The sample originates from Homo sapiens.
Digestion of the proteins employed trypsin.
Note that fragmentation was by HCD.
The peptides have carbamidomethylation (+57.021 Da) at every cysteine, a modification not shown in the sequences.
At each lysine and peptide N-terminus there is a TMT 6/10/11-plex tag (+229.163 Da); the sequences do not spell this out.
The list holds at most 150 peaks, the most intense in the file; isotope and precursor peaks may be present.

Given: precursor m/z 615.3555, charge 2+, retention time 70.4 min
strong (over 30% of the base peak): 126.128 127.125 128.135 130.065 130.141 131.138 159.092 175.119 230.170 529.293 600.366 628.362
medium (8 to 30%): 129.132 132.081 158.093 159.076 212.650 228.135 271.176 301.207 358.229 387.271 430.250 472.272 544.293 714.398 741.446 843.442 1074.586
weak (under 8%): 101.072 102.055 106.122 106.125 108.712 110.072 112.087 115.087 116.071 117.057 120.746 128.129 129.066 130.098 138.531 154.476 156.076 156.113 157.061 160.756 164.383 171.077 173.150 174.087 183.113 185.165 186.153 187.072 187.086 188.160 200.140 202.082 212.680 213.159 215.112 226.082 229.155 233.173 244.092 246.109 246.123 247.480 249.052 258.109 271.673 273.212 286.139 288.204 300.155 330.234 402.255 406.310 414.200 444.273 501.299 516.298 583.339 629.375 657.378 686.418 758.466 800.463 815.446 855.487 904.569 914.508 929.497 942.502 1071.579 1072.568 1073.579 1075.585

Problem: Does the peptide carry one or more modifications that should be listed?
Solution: No, nothing to report.

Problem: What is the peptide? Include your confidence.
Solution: AENLGEVLR [0.99]

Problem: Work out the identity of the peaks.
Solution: 102.055 Imm-E | 112.087 Imm-R-17 | 126.128 reporter ion | 127.125 reporter ion | 128.129 reporter ion | 128.135 reporter ion | 129.132 reporter ion | 130.141 reporter ion | 131.138 reporter ion | 158.093 y1-17 | 175.119 y1 | 230.170 cleaved tag | 271.176 y2-17 | 273.212 a1 | 286.139 internal GEV | 288.204 y2 | 300.155 internal LGE | 301.207 b1 | 387.271 y3 | 402.255 a2 | 414.200 internal ENLG | 430.250 b2 | 516.298 a3 | 544.293 b3 | 657.378 b4 | 686.418 y6 | 714.398 b5 | 800.463 y7 | 815.446 a6 | 843.442 b6 | 929.497 y8 | 942.502 b7

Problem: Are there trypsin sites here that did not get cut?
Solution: Missed cleavages: none.

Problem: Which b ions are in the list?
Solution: b1, b2, b3, b4, b5, b6 and b7.

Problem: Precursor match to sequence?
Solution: Error -1.1 ppm vs. calculated m/z 615.3562.